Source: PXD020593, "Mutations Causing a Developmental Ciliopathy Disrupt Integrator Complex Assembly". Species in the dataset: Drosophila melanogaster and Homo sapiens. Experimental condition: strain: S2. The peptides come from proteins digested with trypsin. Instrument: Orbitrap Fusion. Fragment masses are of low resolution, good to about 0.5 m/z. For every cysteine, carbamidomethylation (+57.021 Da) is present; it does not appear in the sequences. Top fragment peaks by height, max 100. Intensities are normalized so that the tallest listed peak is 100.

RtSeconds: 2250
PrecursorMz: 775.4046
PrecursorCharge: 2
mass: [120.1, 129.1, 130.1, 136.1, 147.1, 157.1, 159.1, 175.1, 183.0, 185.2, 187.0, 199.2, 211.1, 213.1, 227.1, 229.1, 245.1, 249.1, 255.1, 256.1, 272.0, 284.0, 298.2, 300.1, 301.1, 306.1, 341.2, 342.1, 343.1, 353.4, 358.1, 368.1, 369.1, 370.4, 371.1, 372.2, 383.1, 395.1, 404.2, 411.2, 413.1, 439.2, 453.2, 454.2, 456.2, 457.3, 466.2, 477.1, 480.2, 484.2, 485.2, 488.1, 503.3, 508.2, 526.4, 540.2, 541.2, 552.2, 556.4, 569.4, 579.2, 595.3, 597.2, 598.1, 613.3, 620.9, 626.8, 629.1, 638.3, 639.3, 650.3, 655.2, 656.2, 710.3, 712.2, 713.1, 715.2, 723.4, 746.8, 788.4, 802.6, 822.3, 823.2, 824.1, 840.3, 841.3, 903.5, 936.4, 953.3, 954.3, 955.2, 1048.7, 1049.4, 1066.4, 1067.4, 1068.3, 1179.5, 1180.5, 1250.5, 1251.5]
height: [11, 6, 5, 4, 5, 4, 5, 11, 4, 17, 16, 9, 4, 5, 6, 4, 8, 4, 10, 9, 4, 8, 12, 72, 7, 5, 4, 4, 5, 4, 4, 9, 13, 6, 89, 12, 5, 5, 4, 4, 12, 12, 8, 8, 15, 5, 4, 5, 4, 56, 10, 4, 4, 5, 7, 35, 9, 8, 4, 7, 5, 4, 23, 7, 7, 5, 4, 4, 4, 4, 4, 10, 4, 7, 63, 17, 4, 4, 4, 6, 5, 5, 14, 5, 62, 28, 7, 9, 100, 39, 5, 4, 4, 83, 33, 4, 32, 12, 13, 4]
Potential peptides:
1) DALALLLQGDSFMR	firm, 99%
Modifications: none; Formula: C68H112N18O21S; Theoretical neutral mass: 1548.7970 Da; Mass error: -1.5 ppm; Matched intensity: 74%; Cleavages seen: 12 of 13; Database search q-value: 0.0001; Taxon: Drosophila melanogaster; Measured neutral mass: 1548.795 Da; Order not shown by the fragments: D1-A2
Peak labels:
immonium F: 120.1
y1-H2O: 157.1
y1: 175.1
b2: 187.0
a3: 272.0
b3: 300.1
y2: 306.1
a4: 343.1
b4: 371.1
b4+i: 372.2
y3: 453.2
a5: 456.2
b5-H2O: 466.2
y8^2: 477.1
b5: 484.2
b5+i: 485.2
y4: 540.2
y4+i: 541.2
a6: 569.4
b6-H2O: 579.2
b6: 597.2
b6+i: 598.1
y5: 655.2
y5+i: 656.2
b7: 710.3
y6: 712.2
y6+i: 713.1
y7-H2O: 822.3
y7-NH3: 823.2
y7-NH3+i: 824.1
y7: 840.3
y7+i: 841.3
y8-NH3: 936.4
y8: 953.3
y8+i: 954.3
y9-NH3: 1049.4
y9: 1066.4
y9+i: 1067.4
y10: 1179.5
y10+i: 1180.5
y11: 1250.5
y11+i: 1251.5